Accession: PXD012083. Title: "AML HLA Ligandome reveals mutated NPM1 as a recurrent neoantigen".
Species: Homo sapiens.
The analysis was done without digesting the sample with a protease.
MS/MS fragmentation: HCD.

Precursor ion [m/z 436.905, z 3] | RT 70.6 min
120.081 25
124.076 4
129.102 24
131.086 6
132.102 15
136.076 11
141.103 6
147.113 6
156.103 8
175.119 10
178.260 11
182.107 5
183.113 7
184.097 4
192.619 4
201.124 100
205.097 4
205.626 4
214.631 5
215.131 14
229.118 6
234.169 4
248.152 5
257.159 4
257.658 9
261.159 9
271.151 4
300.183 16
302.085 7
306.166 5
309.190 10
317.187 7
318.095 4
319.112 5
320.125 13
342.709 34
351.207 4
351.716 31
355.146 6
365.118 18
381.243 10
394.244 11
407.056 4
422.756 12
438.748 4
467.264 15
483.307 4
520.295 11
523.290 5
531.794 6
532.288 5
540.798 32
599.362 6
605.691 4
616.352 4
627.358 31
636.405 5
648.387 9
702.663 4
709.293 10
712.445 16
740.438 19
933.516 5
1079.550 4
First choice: DIFGDLKKMNK
Confidence: confident
Modifications: none | Theoretical neutral mass: 1307.6908 Da | Explained intensity: 39% | Backbone bonds with an ion: 8 of 10 | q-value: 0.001 | Organism: Homo sapiens | Order not fixed by the main ion series: D1-I2, K8-M9
Annotated peaks:
mz,ion
201.124,a2
540.798,y9^2
120.081,immonium F
129.102,y1-H2O
467.264,y8^2
320.125,internal-FGD
520.295,y4
381.243,y6^2
261.159,y2
648.387,y5
229.118,b2
147.113,y1
531.794,y9-H2O^2
933.516,y8
532.288,y9-NH3^2
438.748,y7^2